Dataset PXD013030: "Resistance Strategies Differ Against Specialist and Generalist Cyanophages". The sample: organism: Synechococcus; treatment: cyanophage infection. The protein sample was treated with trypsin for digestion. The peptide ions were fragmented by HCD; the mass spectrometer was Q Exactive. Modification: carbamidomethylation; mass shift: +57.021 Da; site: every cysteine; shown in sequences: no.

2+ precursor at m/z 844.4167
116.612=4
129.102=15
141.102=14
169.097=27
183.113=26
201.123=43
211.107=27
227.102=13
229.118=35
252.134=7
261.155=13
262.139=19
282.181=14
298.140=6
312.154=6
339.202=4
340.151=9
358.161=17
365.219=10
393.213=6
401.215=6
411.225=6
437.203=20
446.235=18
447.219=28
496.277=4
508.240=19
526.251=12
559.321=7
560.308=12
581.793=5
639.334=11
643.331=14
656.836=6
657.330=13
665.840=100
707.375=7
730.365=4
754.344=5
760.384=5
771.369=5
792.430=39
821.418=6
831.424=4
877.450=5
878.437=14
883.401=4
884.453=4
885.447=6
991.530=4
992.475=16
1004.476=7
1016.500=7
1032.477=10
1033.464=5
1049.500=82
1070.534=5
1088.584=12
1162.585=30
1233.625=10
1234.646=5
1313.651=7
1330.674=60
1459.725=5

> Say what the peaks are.
262.139 [y2], 447.219 [y4], 560.308 [y5], 707.375 [y6], 821.418 [y7], 878.437 [y8], 992.475 [y9], 1049.500 [y10], 1162.585 [y11], 581.793 [y11^2], 1233.625 [y12], 1330.674 [y13], 665.840 [y13^2], 1459.725 [y14], 730.365 [y14^2], 229.118 [b2], 358.161 [b3], 526.251 [b5], 639.334 [b6], 1032.477 [y10-NH3], 1313.651 [y13-NH3], 656.836 [y13-H2O^2], 657.330 [y13-NH3^2], 211.107 [b2-H2O], 340.151 [b3-H2O], 437.203 [b4-H2O], 508.240 [b5-H2O], 201.123 [a2], 141.102 [int(PA-CO)], 169.097 [int(PA)], 227.102 [int(EP)], 282.181 [int(PAL)], 298.140 [int(EPA)], 339.202 [int(PALG)], 411.225 [int(EPAL)]

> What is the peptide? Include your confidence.
  EVEPALGNGNFLGQKD, 0.99

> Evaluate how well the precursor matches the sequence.
With a calculated m/z of 844.4179, the error comes to -1.5 ppm.

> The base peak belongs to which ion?
That's y13^2 at m/z 665.840, in other words the last 13 residues (PALGNGNFLGQKD), charge 2+.

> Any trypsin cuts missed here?
The sequence shows 1: after K15.

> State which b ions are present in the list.
b2, b3, b5 and b6.